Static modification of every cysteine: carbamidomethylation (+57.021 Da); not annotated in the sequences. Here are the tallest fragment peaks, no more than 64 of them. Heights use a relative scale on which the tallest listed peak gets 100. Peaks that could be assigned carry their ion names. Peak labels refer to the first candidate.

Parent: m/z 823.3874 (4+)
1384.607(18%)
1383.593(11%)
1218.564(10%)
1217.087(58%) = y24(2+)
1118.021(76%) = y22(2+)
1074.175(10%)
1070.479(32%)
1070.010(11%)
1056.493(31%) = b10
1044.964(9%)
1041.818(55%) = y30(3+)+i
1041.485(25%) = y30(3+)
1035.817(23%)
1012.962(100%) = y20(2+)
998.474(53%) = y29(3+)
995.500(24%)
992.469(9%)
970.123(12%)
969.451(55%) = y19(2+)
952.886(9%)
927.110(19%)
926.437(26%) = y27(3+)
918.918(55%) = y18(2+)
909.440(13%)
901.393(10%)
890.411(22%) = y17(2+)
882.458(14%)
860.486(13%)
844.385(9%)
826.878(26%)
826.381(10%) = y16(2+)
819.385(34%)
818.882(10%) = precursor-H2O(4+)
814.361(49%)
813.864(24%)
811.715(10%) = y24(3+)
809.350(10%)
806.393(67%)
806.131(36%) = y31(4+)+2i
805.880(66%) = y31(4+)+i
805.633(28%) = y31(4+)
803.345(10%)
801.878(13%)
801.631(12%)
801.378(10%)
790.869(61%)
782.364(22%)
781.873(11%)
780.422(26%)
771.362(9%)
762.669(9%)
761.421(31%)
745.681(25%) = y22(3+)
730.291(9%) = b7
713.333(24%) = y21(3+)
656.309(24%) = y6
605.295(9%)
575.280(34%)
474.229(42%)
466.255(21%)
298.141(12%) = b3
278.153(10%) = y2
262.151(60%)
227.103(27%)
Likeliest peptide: APESESEKPTPLSTGQGNRAEEGPNASSGFMK - probable, 90%
Modified residues: none
Elemental formula: C136H216N40O53S
Theoretical neutral mass: 3289.5157 Da
Error: +1.5 ppm
Protein: Zinc finger protein 518A (ZNF518A, Q6AHZ1)
Organism: Homo sapiens

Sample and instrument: Sample source (organism): Homo sapiens. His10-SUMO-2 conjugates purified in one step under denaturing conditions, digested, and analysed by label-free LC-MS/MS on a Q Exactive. Recorded for this sample: strain: U2OS; treatment: untreated; time: 0 h; extract: His10-SUMO-2 conjugate purification (denaturing). enzyme=trypsin. Fragmentation = HCD.